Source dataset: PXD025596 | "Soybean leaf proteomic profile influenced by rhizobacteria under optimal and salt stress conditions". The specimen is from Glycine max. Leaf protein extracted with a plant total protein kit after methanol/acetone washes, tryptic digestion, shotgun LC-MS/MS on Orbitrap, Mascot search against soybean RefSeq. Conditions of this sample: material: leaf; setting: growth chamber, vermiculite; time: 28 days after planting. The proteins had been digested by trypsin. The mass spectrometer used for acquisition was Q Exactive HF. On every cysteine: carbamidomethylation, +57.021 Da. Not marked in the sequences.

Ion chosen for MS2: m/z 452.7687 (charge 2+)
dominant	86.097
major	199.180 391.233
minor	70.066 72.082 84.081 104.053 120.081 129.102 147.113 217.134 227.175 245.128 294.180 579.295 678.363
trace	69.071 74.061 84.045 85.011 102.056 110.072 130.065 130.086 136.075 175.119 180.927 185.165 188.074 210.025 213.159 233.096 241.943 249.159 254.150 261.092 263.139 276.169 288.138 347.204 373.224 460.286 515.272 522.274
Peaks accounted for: {"y1": 147.113, "y2": 294.180, "y3": 391.233, "y4": 522.274, "y5": 579.295, "y6": 678.363, "b2": 227.175, "y1-H2O": 129.102, "y1-NH3": 130.086, "y2-H2O": 276.169, "y3-H2O": 373.224, "a2": 199.180, "internal IV-CO": 185.165, "internal IV": 213.159, "internal PF-CO": 217.134, "internal PF": 245.128, "internal VGM": 288.138, "imm. P": 70.066, "imm. V": 72.082, "imm. K-NH3": 84.081, "imm. L/I": 86.097, "imm. M": 104.053, "imm. F": 120.081}
Best match: LIVGMPFK
Probability correct: 0.99
Formula: C44H73N9O9S
Theoretical neutral mass: 903.5252 Da
Error: -2.6 ppm
Bonds covered: 6 of 7
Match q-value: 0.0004